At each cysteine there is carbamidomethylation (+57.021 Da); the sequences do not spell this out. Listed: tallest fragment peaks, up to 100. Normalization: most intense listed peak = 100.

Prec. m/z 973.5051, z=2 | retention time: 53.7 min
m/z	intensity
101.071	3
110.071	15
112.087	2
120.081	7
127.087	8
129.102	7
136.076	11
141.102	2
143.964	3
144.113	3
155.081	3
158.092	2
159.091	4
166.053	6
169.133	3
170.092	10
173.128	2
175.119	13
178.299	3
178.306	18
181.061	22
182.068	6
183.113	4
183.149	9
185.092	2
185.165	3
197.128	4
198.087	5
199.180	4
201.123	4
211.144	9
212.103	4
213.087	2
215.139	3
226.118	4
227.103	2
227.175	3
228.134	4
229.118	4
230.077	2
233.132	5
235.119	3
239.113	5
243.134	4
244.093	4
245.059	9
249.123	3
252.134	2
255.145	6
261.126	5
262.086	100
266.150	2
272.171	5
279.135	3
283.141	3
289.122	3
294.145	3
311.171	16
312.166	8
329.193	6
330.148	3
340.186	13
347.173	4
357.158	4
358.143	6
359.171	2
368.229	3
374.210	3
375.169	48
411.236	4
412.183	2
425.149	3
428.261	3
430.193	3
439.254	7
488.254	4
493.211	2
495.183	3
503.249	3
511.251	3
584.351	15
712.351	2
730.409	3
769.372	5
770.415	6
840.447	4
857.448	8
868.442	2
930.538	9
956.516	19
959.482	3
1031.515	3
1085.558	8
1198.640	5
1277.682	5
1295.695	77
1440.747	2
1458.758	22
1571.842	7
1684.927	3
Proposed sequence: NM[Oxidation]LLYPLEVSGEGVVGPR
ID confidence: firm
Runners-up: n/a
Precursor mass error: -1.2 ppm | Explained intensity: 70% | Backbone bonds with an ion: 14 of 17 | Protein match: phospholipase D (O3P69_012226, A0AAW0TD05) | Residues: 901-918 | Precursor neutral mass: 1944.996 Da | Stretches of unproven order: N1-M2, G11-E12, G13-V14
Identified fragments: 112.087: immonium R-NH3 | 127.087: internal-GP-CO | 136.076: immonium Y | 155.081: internal-GP | 158.092: y1-NH3 | 175.119: y1 | 183.149: internal-PL-CO | 198.087: b2-CH4SO | 199.180: internal-LL-CO | 201.123: internal-EV-CO | 211.144: internal-PL | 215.139: internal-LE-CO | 227.175: internal-LL | 229.118: internal-EV | 233.132: internal-M[Oxidation]L-CO | 243.134: internal-LE | 244.093: internal-GEG | 245.059: b2-NH3 | 255.145: y2-NH3 | 261.126: internal-M[Oxidation]L | 262.086: b2 | 272.171: y2 | 311.171: b3-CH4SO | 312.166: y3-NH3 | 329.193: y3 | 340.186: internal-PLE | 347.173: a3 | 357.158: b3-H2O | 358.143: b3-NH3 | 374.210: internal-M[Oxidation]LL | 375.169: b3 | 411.236: y4-NH3 | 428.261: y4 | 439.254: internal-PLEV | 488.254: b4 | 503.249: internal-YPLE | 584.351: y6 | 770.415: y8 | 857.448: y9 | 956.516: y10 | 1085.558: y11 | 1198.640: y12 | 1277.682: y13-H2O | 1295.695: y13 | 1440.747: y14-H2O | 1458.758: y14 | 1571.842: y15 | 1684.927: y16

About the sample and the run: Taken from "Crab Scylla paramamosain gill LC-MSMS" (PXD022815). Sample source (organism): Scylla paramamosain. Digestion enzyme: trypsin. Acquisition: HCD on Orbitrap Fusion Lumos.